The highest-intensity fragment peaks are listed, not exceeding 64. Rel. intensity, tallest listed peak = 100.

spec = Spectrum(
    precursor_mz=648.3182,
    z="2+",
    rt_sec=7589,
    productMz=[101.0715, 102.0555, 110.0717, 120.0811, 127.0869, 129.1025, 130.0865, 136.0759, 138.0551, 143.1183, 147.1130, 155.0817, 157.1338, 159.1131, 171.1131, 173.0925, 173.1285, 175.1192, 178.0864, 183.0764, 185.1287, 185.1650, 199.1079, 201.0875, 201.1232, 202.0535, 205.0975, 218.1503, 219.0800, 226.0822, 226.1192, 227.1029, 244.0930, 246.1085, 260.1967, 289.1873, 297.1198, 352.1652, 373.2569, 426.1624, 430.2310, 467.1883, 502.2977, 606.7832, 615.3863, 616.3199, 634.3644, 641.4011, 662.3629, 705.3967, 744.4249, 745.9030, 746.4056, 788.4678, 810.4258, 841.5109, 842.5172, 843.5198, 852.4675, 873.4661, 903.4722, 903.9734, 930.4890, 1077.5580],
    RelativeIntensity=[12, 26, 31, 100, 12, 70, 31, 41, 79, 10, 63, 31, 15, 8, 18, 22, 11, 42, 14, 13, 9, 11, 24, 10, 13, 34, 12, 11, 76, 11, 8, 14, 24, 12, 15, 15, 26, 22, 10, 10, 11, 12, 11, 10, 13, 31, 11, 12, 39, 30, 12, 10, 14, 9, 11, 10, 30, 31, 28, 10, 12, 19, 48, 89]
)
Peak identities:
m/z 102.0555: imm E
m/z 120.0811: imm F
m/z 155.0817: b2-CH4SO
m/z 175.1192: y1
m/z 219.0800: b2
m/z 373.2569: y3
m/z 502.2977: y4
m/z 615.3863: y5
m/z 616.3199: precursor-CH4SO++
m/z 744.4249: y6
m/z 873.4661: y7
m/z 930.4890: y8
m/z 1077.5580: y9
Leading candidate: AM[+15.9949]FGEELEVVR
Assignment confidence: near certain, 99%
Mods: oxidation on M2
Molecular formula: C56H90N14O19S
Calculated mass: 1294.6227 Da
Precursor error: -0.7 ppm
Backbone bonds with an ion: 8 of 10
Protein match: Protein flightless-1 (fliI, Q24020)
Position in protein: 991-1001
Precursor neutral mass: 1294.622 Da
Order not shown by the fragments: A1-M2

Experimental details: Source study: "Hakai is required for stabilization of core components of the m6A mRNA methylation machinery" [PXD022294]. The sample was prepared from Drosophila melanogaster. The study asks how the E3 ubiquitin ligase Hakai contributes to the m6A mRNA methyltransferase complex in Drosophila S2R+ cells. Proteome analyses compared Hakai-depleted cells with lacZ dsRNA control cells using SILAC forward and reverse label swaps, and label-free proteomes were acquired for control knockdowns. Recorded for this sample: strain: S2R+; material: cells; genotype: control knockdown (lacZ dsRNA). Protein digestion was performed with trypsin. For these measurements the instrument was Q Exactive Plus and fragmentation was done by HCD.